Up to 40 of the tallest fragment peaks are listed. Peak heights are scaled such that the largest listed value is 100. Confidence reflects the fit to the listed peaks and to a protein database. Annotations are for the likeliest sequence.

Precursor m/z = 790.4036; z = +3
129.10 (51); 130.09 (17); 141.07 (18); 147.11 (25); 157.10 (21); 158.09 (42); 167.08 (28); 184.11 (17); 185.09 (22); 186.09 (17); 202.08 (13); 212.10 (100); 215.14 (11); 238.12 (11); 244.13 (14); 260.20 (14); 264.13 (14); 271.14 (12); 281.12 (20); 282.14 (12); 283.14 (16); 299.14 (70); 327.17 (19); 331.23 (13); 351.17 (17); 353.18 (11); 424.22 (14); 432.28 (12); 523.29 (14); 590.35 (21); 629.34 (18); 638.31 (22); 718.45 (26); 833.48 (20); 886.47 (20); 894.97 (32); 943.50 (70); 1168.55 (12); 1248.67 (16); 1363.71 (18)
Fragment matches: y1 +K 147.11, y2 +L 260.20, y3 +A 331.23, y4 +T 432.28, y6 +SA 590.35, y7 +K 718.45, y8 +D 833.48, y12 1248.67, y13 +D 1363.71, y18^2 894.97, y19^2 +P 943.50, b2 +NA 186.09, b3 +P 283.14, y1-H2O 129.10, y1-NH3 130.09, y18-NH3^2 886.47, a2 158.09, SP-CO internal 157.10, SP-H2O internal 167.08, PN-CO internal 184.11, SP internal 185.09, NS internal 202.08, PN internal 212.10, TL internal 215.14, DK internal 244.13, SPP-H2O internal 264.13, PNS-H2O internal 281.12, SPP internal 282.14, PNS internal 299.14, PSAA internal 327.17, PPSA internal 353.18, PPSAA internal 424.22, PPSAAV internal 523.29
Putative peptide: NAPNSPPSAAVDSNTLDKSATALK
Estimated confidence: 0.99
Cleavages seen: 13 of 23
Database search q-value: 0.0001
Observed mass: 2368.189 Da

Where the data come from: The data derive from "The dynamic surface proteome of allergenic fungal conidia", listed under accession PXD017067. The sample: organism: Alternaria alternata; material: resting conidia. Proteins were digested with trypsin. Run on Q Exactive.